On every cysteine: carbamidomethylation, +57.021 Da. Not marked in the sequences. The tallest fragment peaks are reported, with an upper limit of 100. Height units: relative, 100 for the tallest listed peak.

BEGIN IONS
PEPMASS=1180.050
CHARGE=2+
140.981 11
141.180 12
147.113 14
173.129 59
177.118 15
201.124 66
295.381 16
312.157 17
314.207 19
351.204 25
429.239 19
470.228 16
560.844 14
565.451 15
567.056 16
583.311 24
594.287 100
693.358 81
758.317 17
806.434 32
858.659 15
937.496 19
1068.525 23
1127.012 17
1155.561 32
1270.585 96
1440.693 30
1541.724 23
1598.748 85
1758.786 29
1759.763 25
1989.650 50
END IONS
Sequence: TVLDTACGTGIDSMMLVNEGFK - 0.99
Modified residues: only the fixed ones
Chemical formula: C99H163N25O35S3
Bond coverage: 16 of 21
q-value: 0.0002
Residues the ladder does not order: T1-V2, T5-A6, G10-I11, N18-E19, G20-F21
Fragment assignments: 594.287 is y(5) | 1270.585 is y(11) | 1598.748 is y(15) | 693.358 is y(6) | 201.124 is b(2) | 173.129 is a(2) | 1155.561 is y(10) | 806.434 is y(7) | 1440.693 is y(13) | 1758.786 is y(16) | 351.204 is y(3) | 583.311 is b(6)-H2O | 1068.525 is y(9) | 1541.724 is y(14) | 937.496 is y(8) | 314.207 is b(3) | 429.239 is b(4) | 147.113 is y(1)

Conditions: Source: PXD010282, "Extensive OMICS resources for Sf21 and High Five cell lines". Species in the dataset: Spodoptera frugiperda and Trichoplusia ni. The sample: strain: High Five; material: cells; extract: tryptic peptides, high pH reversed-phase prefractionated; method: MaxQuant Andromeda peak list, HCD FTMS. The protein sample was treated with trypsin for digestion. Note that fragments of known charge are reported as if singly charged.